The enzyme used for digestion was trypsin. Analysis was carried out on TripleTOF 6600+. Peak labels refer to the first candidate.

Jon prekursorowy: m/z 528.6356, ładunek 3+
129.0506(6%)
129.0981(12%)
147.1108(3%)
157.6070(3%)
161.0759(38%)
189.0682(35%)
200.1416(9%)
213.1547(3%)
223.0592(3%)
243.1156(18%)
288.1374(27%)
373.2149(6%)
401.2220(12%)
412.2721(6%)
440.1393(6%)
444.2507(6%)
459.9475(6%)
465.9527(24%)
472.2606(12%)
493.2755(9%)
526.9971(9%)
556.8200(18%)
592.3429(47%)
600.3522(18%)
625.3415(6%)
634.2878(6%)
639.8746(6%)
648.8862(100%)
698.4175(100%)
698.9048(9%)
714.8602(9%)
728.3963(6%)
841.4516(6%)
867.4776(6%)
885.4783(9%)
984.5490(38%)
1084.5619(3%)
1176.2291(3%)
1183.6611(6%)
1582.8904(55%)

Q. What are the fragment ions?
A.
147.1108,y1
412.2721,y3
444.2507,y8++
556.8200,y10++
1183.6611,y11
592.3429,y11++
648.8862,y12++
698.4175,y13++
189.0682,b2
288.1374,b3
401.2220,b4
472.2606,b5
600.3522,b6
885.4783,b9
984.5490,b10
639.8746,y12-H2O++
867.4776,b9-H2O
161.0759,a2

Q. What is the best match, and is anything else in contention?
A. GMVLAKPSTVTSHKK
Match confidence: 0.99